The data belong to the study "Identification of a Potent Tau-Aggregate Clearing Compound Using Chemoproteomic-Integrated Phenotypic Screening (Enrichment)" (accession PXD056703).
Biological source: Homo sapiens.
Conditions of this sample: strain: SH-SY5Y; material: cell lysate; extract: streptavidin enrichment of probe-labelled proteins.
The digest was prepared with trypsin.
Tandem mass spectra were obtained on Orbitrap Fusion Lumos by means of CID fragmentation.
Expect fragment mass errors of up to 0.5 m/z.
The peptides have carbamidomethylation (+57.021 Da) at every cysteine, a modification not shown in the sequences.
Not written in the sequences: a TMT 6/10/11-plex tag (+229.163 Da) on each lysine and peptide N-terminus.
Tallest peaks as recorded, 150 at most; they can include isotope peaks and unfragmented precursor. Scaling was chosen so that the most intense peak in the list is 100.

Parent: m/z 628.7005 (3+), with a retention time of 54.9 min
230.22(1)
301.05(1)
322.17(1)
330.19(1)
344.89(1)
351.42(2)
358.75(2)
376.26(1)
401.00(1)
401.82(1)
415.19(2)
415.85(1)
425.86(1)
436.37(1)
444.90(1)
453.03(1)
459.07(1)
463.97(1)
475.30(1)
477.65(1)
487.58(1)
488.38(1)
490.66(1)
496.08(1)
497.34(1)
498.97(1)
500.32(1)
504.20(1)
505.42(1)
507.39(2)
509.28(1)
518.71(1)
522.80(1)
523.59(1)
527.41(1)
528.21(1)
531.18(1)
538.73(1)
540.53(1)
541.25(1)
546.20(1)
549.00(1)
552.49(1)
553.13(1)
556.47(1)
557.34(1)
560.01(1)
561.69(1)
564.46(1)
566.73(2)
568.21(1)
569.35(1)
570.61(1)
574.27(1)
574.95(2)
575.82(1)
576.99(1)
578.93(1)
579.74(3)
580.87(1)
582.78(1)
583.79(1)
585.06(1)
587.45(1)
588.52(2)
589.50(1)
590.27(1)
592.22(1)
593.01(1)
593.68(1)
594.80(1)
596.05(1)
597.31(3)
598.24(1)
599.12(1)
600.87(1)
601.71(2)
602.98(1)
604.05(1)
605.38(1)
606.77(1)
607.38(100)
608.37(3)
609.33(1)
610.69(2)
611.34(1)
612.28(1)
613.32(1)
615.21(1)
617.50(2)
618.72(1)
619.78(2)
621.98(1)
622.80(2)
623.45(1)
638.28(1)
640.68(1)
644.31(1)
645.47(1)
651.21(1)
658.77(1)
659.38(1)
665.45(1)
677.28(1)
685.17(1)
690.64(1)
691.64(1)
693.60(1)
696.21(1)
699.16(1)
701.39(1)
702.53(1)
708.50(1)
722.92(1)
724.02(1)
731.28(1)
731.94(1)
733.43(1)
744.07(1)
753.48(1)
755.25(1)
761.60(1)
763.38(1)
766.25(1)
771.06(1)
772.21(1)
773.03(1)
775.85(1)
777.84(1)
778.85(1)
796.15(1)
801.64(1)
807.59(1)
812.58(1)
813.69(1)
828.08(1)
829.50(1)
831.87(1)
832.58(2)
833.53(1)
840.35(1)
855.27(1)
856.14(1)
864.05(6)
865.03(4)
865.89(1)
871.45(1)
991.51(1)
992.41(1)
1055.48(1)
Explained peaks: b3 2+ +EKL 415.19, b6-H2O 2+ 579.74
Peptide: EKLPSYGM[+15.9949]QK (0.90)
Modifications: oxidation on M8
Elemental formula: C76[13C]12H145N16[15N]3O23S
Bonds covered: 1 of 9
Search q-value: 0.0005
From protein: ATP-dependent DNA/RNA helicase DHX36 (DHX36, Q9H2U1)
Position in protein: 205-214
Protein's organism: Homo sapiens
Stretches of unproven order: E1-L3, P4-K10